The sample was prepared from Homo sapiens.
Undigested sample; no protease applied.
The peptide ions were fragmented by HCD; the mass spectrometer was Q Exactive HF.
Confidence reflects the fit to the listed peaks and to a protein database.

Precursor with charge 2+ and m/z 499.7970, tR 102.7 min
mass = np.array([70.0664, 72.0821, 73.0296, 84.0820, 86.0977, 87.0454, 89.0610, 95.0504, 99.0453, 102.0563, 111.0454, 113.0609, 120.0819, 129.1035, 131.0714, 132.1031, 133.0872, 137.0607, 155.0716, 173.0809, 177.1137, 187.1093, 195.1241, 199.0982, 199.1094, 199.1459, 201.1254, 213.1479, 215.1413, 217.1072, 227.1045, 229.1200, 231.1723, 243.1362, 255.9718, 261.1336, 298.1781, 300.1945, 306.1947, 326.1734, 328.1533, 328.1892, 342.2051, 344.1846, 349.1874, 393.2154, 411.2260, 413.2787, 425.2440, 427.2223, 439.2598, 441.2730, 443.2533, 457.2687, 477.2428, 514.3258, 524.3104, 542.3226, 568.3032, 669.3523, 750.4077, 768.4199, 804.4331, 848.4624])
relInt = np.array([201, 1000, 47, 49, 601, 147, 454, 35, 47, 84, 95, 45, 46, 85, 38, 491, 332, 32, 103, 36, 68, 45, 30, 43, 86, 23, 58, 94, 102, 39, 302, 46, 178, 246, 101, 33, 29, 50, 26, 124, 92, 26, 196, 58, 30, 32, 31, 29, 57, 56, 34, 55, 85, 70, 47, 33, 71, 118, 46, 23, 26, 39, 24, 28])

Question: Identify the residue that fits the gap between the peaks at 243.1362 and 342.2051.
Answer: The spacing comes out at 99.0689. That corresponds to valine (V), residue mass 99.0684.

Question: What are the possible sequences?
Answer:
1. LEVVTPEVL - firm

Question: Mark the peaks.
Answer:
70.0664	imm(P)
72.0821	imm(V)
86.0977	imm(L/I)
102.0563	imm(E)
132.1031	y1
199.1094	TP internal
199.1459	VV internal
201.1254	VT internal
215.1413	a2
227.1045	PE internal
229.1200	EV internal
231.1723	y2
243.1362	b2
298.1781	VTP internal
300.1945	VVT internal
326.1734	PEV internal
328.1533	TPE internal
328.1892	EVV internal
342.2051	b3
413.2787	a4
427.2223	VTPE internal
439.2598	y4-H2O
441.2730	b4
457.2687	y4
514.3258	a5
524.3104	b5-H2O
542.3226	b5
750.4077	b7-H2O
768.4199	b7